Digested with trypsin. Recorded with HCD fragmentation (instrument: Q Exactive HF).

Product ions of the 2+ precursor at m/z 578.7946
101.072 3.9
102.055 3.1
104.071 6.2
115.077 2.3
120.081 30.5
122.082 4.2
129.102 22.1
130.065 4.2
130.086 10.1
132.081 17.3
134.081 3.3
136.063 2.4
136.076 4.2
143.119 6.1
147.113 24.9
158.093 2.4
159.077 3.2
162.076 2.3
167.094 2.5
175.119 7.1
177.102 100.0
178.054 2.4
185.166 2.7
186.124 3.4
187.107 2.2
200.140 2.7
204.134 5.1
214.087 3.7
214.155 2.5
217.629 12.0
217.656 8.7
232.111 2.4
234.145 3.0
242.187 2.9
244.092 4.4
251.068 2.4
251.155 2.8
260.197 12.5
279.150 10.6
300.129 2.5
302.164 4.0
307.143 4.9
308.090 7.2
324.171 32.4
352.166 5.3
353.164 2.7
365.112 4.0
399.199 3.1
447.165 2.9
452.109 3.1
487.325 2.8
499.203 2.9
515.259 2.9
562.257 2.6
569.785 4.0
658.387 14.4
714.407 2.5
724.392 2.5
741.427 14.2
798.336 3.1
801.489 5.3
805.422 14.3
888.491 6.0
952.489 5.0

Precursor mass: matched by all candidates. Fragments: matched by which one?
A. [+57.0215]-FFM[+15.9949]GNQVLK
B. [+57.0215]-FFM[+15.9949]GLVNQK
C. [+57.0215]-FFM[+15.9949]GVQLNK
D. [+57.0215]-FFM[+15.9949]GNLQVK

Option A. How many b and y ions match? 9 for A, 6 for B, 6 for C and 7 for D.

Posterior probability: 0.85
Fragment matches:
177.10  a1
324.17  a2
120.08  imm. F
147.11  y1
129.10  y1-H2O
658.39  y6
805.42  y7
741.43  y7-CH4SO
260.20  y2
130.09  y1-NH3
888.49  y8-CH4SO
352.17  b2
952.49  y8
569.79  p-H2O++
101.07  imm. Q
798.34  b6
399.20  internal-GNQV
499.20  b3
242.19  y2-H2O
447.17  internal-M[+15.9949]GNQ
487.33  y4
300.13  internal-GNQ